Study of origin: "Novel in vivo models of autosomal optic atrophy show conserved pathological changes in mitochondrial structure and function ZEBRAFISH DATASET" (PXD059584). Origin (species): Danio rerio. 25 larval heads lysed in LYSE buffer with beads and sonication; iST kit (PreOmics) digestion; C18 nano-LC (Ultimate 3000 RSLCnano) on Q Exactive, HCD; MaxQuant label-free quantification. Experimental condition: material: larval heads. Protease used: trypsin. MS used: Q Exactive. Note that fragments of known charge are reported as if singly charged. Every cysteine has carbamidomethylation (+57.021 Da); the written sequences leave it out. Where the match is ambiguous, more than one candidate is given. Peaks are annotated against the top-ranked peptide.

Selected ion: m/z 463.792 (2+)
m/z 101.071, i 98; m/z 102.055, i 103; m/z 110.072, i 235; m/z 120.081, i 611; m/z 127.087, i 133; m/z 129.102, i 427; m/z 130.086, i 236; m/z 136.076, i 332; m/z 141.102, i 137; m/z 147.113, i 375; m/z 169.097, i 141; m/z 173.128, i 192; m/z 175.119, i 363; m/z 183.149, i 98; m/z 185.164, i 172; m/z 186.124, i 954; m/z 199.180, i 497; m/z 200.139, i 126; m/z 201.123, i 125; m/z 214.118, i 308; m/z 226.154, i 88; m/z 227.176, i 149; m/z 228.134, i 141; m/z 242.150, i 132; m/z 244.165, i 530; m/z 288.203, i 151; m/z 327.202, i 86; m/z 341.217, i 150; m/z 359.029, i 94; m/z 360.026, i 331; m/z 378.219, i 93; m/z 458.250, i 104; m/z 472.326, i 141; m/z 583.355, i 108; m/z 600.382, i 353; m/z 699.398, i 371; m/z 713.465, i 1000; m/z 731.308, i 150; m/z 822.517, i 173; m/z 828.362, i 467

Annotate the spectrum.
713.47 -> y_6; 186.12 -> a_2; 175.12 -> y_1; 600.38 -> y_5; 214.12 -> b_2; 288.20 -> y_2; 341.22 -> internal-VLQ; 472.33 -> y_4; 583.36 -> y_5-NH3; 101.07 -> immonium Q; 327.20 -> b_3

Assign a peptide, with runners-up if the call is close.
1. NVLQLALR, probability 99%

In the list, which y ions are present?
y1, y2, y4, y5 and y6.

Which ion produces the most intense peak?
Ion: y_6. m/z: 713.465. Corresponds to the last 6 residues (LQLALR), charge 1+.

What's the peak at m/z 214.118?
The ion observed at m/z 214.118 is b_2. It represents the first 2 residues (NV), charge 1+.